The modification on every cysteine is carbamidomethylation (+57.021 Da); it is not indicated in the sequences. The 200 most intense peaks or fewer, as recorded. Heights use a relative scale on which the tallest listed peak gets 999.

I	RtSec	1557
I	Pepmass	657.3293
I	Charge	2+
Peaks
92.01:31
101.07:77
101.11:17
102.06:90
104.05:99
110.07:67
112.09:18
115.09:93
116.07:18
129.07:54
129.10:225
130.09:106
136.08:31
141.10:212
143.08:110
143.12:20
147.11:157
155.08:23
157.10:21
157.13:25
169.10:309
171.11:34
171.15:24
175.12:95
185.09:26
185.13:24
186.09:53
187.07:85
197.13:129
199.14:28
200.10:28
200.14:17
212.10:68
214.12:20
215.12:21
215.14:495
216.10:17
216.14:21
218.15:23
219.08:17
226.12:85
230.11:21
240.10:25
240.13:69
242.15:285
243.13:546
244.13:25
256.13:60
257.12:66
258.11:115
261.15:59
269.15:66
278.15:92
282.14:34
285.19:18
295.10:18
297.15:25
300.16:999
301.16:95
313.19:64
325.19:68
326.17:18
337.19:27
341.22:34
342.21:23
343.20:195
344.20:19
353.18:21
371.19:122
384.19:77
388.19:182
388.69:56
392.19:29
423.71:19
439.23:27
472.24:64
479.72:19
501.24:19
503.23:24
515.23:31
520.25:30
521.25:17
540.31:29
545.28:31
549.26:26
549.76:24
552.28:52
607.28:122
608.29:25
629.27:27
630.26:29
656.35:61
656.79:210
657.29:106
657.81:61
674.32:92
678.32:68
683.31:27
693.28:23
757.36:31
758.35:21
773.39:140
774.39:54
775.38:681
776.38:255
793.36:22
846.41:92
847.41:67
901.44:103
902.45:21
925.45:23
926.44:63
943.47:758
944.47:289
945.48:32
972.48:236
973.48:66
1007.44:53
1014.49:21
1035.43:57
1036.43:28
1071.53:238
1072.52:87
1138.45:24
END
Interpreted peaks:
m/z 147.11: y1 +K
m/z 261.15: y2 +N
m/z 392.19: y3 +M
m/z 520.25: y4 +Q
m/z 607.28: y5 +S
m/z 678.32: y6 +A
m/z 775.38: y7 +P
m/z 388.19: y7++
m/z 846.41: y8 +A
m/z 423.71: y8++
m/z 943.47: y9 +P
m/z 472.24: y9++
m/z 1014.49: y10 +A
m/z 1071.53: y11 +G
m/z 243.13: b2 +IE
m/z 300.16: b3 +G
m/z 371.19: b4 +A
m/z 129.10: y1-H2O
m/z 130.09: y1-NH3
m/z 503.23: y4-NH3
m/z 757.36: y7-H2O
m/z 758.35: y7-NH3
m/z 925.45: y9-H2O
m/z 926.44: y9-NH3
m/z 282.14: b3-H2O
m/z 353.18: b4-H2O
m/z 215.14: a2
m/z 343.20: a4
m/z 129.07: int. GA
m/z 141.10: int. AP-CO
m/z 169.10: int. AP
m/z 187.07: int. EG
m/z 216.10: int. SQ
m/z 226.12: int. GAP
m/z 240.10: int. EGA-H2O
m/z 240.13: int. APA
m/z 256.13: int. PAS
m/z 258.11: int. EGA
m/z 297.15: int. GAPA
m/z 337.19: int. APAP
m/z 384.19: int. PASQ
m/z 515.23: int. PASQM
m/z 552.28: int. PAPASQ
m/z 629.27: int. PASQMN
m/z 101.07: imm. Q
m/z 101.11: imm. K
m/z 102.06: imm. E
m/z 104.05: imm. M
m/z 216.14: a2 13C
m/z 244.13: b2 13C
m/z 301.16: b3 13C
m/z 344.20: a4 13C
m/z 388.69: y7++ 13C
m/z 608.29: y5 13C
m/z 776.38: y7 13C
m/z 847.41: y8 13C
m/z 944.47: y9 13C
m/z 945.48: y9 13C2
Match: IEGAPAPASQMNK, almost certain
PTMs: none
Monoisotopic mass: 1312.6445 Da
Mass error: -0.4 ppm
Backbone bonds with an ion: 11 of 12
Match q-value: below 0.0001
From protein: Obg-like ATPase 1 (PANT1444_LOCUS9628, A0A7S0HH91)
Species: Phaeocystis antarctica
Neutral mass: 1312.644 Da
Order not fixed by the main ion series: I1-E2

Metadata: Sample organism: Phaeocystis antarctica. The protease here was trypsin. Mass spectrometer used: Q Exactive.